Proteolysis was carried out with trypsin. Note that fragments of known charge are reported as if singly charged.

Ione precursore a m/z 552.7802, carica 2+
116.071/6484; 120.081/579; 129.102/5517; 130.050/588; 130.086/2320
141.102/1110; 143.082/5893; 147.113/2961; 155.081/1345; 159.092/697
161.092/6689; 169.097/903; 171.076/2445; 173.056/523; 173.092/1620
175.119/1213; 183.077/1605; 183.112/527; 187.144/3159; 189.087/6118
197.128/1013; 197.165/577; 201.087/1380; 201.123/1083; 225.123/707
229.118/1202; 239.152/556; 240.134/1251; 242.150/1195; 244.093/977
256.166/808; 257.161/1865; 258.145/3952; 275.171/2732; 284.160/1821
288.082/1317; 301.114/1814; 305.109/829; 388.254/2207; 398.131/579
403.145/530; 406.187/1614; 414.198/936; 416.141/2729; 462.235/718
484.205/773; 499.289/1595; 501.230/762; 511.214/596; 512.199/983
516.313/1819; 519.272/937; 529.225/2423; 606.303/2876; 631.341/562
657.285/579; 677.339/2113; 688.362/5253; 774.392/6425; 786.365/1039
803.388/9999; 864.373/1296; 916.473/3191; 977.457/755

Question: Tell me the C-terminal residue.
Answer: Lysine (K).

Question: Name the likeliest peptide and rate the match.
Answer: STIDGDQLQK
Conf.: 0.99

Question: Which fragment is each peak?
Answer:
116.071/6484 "unassigned"; 120.081/579 "unassigned"; 129.102/5517 "y1-H2O"; 130.050/588 "unassigned"; 130.086/2320 "y1-NH3"
141.102/1110 "unassigned"; 143.082/5893 "unassigned"; 147.113/2961 "y1"; 155.081/1345 "unassigned"; 159.092/697 "unassigned"
161.092/6689 "a2"; 169.097/903 "unassigned"; 171.076/2445 "b2-H2O"; 173.056/523 "int. DG"; 173.092/1620 "unassigned"
175.119/1213 "unassigned"; 183.077/1605 "unassigned"; 183.112/527 "unassigned"; 187.144/3159 "unassigned"; 189.087/6118 "b2"
197.128/1013 "unassigned"; 197.165/577 "unassigned"; 201.087/1380 "unassigned"; 201.123/1083 "int. ID-CO"; 225.123/707 "unassigned"
229.118/1202 "int. ID"; 239.152/556 "unassigned"; 240.134/1251 "unassigned"; 242.150/1195 "int. QL"; 244.093/977 "int. DQ"
256.166/808 "unassigned"; 257.161/1865 "y2-H2O"; 258.145/3952 "y2-NH3"; 275.171/2732 "y2"; 284.160/1821 "b3-H2O"
288.082/1317 "int. DGD"; 301.114/1814 "int. GDQ"; 305.109/829 "unassigned"; 388.254/2207 "y3"; 398.131/579 "unassigned"
403.145/530 "unassigned"; 406.187/1614 "unassigned"; 414.198/936 "int. GDQL"; 416.141/2729 "int. DGDQ"; 462.235/718 "unassigned"
484.205/773 "unassigned"; 499.289/1595 "y4-NH3"; 501.230/762 "unassigned"; 511.214/596 "unassigned"; 512.199/983 "unassigned"
516.313/1819 "y4"; 519.272/937 "unassigned"; 529.225/2423 "unassigned"; 606.303/2876 "unassigned"; 631.341/562 "y5"
657.285/579 "unassigned"; 677.339/2113 "unassigned"; 688.362/5253 "y6"; 774.392/6425 "unassigned"; 786.365/1039 "y7-NH3"
803.388/9999 "y7"; 864.373/1296 "unassigned"; 916.473/3191 "y8"; 977.457/755 "unassigned"

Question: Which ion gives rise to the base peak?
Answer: Ion: y7. m/z: 803.388. Corresponds to the last 7 residues (DGDQLQK), charge 1+.

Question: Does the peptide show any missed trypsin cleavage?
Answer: Count: 0.